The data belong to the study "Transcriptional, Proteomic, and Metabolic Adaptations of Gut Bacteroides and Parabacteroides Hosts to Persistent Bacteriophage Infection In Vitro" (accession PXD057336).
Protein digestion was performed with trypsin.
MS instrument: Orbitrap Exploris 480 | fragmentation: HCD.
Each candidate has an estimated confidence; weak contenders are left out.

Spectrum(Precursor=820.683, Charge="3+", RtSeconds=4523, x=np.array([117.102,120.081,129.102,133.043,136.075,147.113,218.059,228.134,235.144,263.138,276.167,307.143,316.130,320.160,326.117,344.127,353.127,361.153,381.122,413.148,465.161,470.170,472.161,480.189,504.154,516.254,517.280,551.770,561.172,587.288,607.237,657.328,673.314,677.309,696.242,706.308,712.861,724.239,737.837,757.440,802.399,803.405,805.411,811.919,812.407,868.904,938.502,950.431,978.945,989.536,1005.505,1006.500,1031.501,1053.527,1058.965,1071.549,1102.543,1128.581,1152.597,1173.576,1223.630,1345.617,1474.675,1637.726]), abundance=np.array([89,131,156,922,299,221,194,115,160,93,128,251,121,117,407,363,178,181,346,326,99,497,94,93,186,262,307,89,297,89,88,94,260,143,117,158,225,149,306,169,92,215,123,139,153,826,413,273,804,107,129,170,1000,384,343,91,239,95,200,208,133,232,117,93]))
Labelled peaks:
147.113	y1
307.143	y2
517.280	y4
677.309	y5
805.411	y6
1031.501	y8
516.254	y8(2+)
1102.543	y9
551.770	y9(2+)
1173.576	y10
587.288	y10(2+)
1345.617	y12
673.314	y12(2+)
1474.675	y13
737.837	y13(2+)
1637.726	y14
868.904	y15(2+)
950.431	y16(2+)
978.945	y17(2+)
1058.965	y18(2+)
706.308	y18(3+)
344.127	b3
504.154	b4
561.172	b5
724.239	b6
129.102	y1-H2O
326.117	b3-H2O
316.130	a3
696.242	a6
218.059	internal C[Carbamidomethyl]G
235.144	internal YV-CO
263.138	internal YV
320.160	internal GYV
361.153	internal TVC[Carbamidomethyl]
381.122	internal C[Carbamidomethyl]GY
465.161	internal YEGD
480.189	internal VC[Carbamidomethyl]GY
133.043	immonium C(cam)
136.075	immonium Y
Rank 1: C[Pyro-carbamidomethyl]TVC[Carbamidomethyl]GYVYEGDAAPEKC[Carbamidomethyl]PLC[Carbamidomethyl]K [likely]
Measured neutral mass: 2459.027 Da